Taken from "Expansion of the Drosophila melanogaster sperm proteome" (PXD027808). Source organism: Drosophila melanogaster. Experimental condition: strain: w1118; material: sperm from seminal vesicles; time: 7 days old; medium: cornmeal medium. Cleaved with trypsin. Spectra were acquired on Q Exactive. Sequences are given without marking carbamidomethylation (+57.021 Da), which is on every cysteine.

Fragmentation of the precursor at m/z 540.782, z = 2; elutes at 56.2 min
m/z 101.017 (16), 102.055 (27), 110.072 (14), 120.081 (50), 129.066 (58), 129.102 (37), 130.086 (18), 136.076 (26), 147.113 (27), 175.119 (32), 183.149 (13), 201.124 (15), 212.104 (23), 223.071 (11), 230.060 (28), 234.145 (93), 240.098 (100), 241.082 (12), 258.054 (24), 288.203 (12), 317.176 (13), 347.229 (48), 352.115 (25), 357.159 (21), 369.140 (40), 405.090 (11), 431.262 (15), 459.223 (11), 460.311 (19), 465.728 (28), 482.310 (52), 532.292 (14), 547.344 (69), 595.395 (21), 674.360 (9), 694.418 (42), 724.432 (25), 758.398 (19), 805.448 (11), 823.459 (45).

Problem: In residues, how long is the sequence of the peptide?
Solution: 9 residues in total.

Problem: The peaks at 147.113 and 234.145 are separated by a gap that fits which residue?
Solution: The gap comes to 87.032. The residue that fits is serine (S), residue mass 87.032.

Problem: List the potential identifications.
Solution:
1. EQEFSLISK (0.99)

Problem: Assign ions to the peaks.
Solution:
  147.113 y1
  234.145 y2
  347.229 y3
  460.311 y4
  547.344 y5
  694.418 y6
  823.459 y7
  129.102 y1-H2O
  130.086 y1-NH3
  805.448 y7-H2O
  240.098 b2-H2O
  241.082 b2-NH3
  369.140 b3-H2O
  102.055 a1
  201.124 internal SL
  120.081 immonium F

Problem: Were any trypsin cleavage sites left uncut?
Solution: Zero missed sites.

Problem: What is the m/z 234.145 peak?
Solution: The ion at m/z 234.145 is y2, corresponding to the last 2 residues (SK), charge 1+.